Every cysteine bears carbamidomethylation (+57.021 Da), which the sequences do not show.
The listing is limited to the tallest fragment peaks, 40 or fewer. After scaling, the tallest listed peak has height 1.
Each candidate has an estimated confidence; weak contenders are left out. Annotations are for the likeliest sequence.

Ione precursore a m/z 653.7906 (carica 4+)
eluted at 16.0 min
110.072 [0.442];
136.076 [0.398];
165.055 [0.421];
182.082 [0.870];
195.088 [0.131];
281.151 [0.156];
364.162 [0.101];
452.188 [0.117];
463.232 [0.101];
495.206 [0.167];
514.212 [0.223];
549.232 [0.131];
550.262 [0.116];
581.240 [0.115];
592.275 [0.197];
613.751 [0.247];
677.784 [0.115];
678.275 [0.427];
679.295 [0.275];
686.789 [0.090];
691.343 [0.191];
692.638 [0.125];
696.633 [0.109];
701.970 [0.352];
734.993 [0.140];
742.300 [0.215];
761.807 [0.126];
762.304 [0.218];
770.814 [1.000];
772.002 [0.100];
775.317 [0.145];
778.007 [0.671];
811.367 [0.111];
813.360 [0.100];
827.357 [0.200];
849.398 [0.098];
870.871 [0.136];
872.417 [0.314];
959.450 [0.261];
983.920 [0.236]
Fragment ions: 182.082 y1 +Y; 281.151 y2 +V; 872.417 y7; 959.450 y8 +S; 195.088 b2 +HG; 452.188 b4 +QE; 775.317 b7 +Q(deam)GH; 549.232 b10(2+) +HGQ; 613.751 b11(2+) +E; 678.275 b12(2+) +E; 742.300 b13(2+) +Q; 495.206 b13(3+); 770.814 b14(2+) +G; 514.212 b14(3+); 827.357 b15(2+) +L; 870.871 b16(2+) +S; 983.920 b18(2+) +PE; 701.970 b19(3+) +H; 734.993 b20(3+) +V; 778.007 b21(3+) +E; 761.807 b14-H2O(2+); 762.304 b14-NH3(2+); 364.162 int PEH; 463.232 int PEHV; 592.275 int PEHVE; 691.343 int PEHVEV; 110.072 immonium H; 136.076 immonium Y
Candidates, best first: {"HGQEQ(deam)GHHGQEEQGLSPEHVEVY": "leaning, 80%", "HGQ(deam)EQGHHGQEEQGLSPEHVEVY": "doubtful, 15%"}
These differ only in where the modification sits.
From protein: Protamine-2 (PRM2, P04554); Taxon: Homo sapiens; Neutral mass: 2611.133 Da

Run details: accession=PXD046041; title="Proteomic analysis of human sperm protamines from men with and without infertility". The sample comes from Homo sapiens. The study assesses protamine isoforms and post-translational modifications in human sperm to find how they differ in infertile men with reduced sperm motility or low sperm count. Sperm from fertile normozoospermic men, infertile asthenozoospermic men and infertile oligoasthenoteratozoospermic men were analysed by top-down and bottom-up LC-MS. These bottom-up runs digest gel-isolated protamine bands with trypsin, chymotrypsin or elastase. Sample conditions: material: sperm; extract: acid-extracted protamines, gel bands of protamine 1 and 2. The proteins underwent chymotrypsin digestion. Spectrometer: Orbitrap Fusion Lumos.